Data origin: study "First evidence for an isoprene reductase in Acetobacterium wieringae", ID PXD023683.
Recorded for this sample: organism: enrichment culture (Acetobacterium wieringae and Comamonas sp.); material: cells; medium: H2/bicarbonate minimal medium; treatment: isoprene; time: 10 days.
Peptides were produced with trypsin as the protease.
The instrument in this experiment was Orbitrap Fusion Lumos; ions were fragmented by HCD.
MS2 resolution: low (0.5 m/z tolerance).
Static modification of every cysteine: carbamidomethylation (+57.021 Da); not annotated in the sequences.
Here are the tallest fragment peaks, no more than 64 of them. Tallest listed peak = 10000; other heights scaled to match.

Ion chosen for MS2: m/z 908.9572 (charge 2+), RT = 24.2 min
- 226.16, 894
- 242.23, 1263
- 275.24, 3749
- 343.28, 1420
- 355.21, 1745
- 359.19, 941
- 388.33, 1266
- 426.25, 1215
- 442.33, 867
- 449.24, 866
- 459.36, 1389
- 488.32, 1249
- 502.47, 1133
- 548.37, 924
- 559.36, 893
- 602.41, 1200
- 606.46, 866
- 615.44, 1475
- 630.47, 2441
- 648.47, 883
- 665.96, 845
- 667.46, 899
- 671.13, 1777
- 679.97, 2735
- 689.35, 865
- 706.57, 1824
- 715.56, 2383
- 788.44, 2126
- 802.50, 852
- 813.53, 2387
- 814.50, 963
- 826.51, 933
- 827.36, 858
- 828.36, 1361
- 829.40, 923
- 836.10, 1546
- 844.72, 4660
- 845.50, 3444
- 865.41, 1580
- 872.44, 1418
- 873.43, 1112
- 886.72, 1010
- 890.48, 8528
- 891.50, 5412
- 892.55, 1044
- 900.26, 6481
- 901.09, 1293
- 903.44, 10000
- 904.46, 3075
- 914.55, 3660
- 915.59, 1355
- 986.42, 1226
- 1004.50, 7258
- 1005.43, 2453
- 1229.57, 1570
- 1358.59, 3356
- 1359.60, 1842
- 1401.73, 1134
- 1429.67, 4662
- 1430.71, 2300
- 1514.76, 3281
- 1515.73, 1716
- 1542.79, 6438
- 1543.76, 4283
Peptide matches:
#1 SRDNESVDTPQEALKK	very high
Modifications: none
Calculated mass: 1815.8963 Da
Cleavages seen: 12 of 15
Order not fixed by the main ion series: R2-D3, N4-E5, P10-Q11
Marked peaks:
- 275.24: y2
- 388.33: y3
- 459.36: y4
- 813.53: y7
- 914.55: y8
- 865.41: y15²⁺
- 359.19: b3
- 602.41: b5
- 689.35: b6
- 788.44: b7
- 903.44: b8
- 1004.50: b9
- 1229.57: b11
- 615.44: b11²⁺
- 1358.59: b12
- 679.97: b12²⁺
- 1429.67: b13
- 715.56: b13²⁺
- 1542.79: b14
- 836.10: b15²⁺
- 442.33: y4-NH3
- 226.16: b2-H2O
- 986.42: b9-H2O
- 900.26: precursor-H2O²⁺
- 814.50: y7+i
- 904.46: b8+i
- 915.59: y8+i
- 1005.43: b9+i
- 1359.60: b12+i
- 1430.71: b13+i
- 1543.76: b14+i